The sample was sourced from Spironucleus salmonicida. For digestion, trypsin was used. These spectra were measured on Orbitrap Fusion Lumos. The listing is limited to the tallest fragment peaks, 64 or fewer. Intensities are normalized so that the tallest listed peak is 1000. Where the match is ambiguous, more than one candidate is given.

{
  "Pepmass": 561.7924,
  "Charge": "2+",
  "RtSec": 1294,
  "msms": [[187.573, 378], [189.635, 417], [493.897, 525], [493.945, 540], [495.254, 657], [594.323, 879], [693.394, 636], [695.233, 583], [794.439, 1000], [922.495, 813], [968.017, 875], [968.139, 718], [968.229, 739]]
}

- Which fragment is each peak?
  y4 (495.254); y5 (594.323); y6 (693.394); y7 (794.439); y9 (922.495)

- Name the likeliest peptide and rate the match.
  EAGATVVFSNK (confidence 0.99)